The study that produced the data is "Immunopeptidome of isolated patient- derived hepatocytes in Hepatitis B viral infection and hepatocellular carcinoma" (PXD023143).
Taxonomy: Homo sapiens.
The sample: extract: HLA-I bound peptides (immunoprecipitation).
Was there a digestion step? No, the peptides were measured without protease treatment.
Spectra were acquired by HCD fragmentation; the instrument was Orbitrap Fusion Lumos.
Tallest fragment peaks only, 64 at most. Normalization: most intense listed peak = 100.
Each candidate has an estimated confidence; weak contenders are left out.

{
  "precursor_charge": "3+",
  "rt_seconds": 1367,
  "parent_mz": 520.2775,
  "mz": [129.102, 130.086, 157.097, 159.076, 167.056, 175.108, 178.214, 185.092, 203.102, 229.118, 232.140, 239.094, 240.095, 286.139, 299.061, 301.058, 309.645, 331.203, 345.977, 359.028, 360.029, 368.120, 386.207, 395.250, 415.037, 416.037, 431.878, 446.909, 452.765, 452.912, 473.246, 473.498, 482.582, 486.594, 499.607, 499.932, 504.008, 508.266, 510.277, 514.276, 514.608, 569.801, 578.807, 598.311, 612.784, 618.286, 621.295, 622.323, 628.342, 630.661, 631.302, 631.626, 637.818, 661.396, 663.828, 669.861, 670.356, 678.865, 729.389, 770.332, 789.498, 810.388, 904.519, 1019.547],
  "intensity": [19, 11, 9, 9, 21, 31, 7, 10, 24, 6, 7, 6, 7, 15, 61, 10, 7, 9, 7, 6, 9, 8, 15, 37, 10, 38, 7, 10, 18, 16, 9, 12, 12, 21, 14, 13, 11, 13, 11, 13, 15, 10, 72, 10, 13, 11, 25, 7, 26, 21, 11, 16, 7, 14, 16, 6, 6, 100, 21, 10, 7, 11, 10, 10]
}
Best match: TTTVHDDKGTKRSI
Conf.: near certain, 99%
PTMs: none
Theoretical neutral mass: 1557.8111 Da
Precursor error: -0.3 ppm
Cleavages seen: 8 of 13
Source protein: 3-ketoacyl-CoA thiolase, peroxisomal (ACAA1, P09110)
Species: Homo sapiens
Neutral mass: 1557.811 Da
Residues the ladder does not order: G9-I14
Annotated peaks: 661.396 = y6; 331.203 = y6(2+); 789.498 = y7; 395.250 = y7(2+); 904.519 = y8; 452.765 = y8(2+); 1019.547 = y9; 510.277 = y9(2+); 578.807 = y10(2+); 628.342 = y11(2+); 678.865 = y12(2+); 452.912 = y12(3+); 729.389 = y13(2+); 486.594 = y13(3+); 203.102 = b2; 770.332 = b7; 569.801 = y10-H2O(2+); 669.861 = y12-H2O(2+); 670.356 = y12-NH3(2+); 185.092 = b2-H2O; 286.139 = b3-H2O; 175.108 = a2; 514.276 = precursor-H2O(3+); 159.076 = int GT; 368.120 = int HDD; 514.608 = precursor-H2O(3+) 13C